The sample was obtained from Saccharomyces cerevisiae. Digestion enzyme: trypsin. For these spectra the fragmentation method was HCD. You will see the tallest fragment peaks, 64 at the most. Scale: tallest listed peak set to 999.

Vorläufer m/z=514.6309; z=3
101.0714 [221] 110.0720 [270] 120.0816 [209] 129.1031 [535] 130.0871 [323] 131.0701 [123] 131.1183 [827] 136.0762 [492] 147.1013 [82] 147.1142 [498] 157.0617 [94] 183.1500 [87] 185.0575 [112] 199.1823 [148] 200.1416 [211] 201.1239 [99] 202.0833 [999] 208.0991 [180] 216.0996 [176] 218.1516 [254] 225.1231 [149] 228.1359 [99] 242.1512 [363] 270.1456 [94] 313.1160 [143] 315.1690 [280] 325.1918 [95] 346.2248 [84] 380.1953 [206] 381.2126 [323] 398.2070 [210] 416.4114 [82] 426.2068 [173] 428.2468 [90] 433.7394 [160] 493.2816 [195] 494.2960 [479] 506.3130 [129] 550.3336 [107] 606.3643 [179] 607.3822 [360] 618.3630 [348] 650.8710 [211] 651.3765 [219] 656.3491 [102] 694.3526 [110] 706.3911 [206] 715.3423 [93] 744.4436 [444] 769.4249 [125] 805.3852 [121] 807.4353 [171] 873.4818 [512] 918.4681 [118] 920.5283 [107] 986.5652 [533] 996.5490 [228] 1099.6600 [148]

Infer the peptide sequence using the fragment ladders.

Since the precursor at m/z 514.6309 has charge 3+, its neutral mass is 1540.871 Da.

y series, reading in from the C-terminus, initial value water plus a proton (19.018):
y1 147.1142: +128.0964 = K
y2 218.1516: +71.0374 = A
y3 381.2126: +163.0610 = Y
y4 494.2960: +113.0834 = L/I
y5 607.3822: +113.0862 = L/I
y6 744.4436: +137.0614 = H
y7 873.4818: +129.0382 = E
y8 986.5652: +113.0834 = L/I
y9 1099.6600: +113.0948 = L/I
Subtracting the last y ion from MH+: 442.22 = a stretch of undetermined residues

These steps get as far as <gap 442.22>LLEHLLYAK, leaving the gaps open. Each L may be isoleucine.

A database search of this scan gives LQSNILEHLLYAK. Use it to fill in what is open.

- LQSN: calculated 442.218, observed 442.22
Peptide mass: 1540.861 Da (calculated).

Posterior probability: 99%
Annotation: 101.0714 immonium Q, 110.0720 immonium H, 129.1031 y1-H2O, 130.0871 y1-NH3, 136.0762 immonium Y, 147.1142 y1, 200.1416 y2-H2O, 201.1239 y2-NH3, 202.0833 int. SN, 216.0996 int. QS, 218.1516 y2, 225.1231 b2-NH3, 228.1359 int. NI, 242.1512 b2, 315.1690 int. SNI, 380.1953 int. LEH, 381.2126 y3, 426.2068 b4-NH3, 428.2468 y7-H2O++, 493.2816 int. ILEH, 494.2960 y4, 550.3336 y9++, 607.3822 y5, 650.8710 y11++, 651.3765 b6-H2O, 706.3911 y12-NH3++, 744.4436 y6, 873.4818 y7, 918.4681 b8-NH3, 986.5652 y8, 1099.6600 y9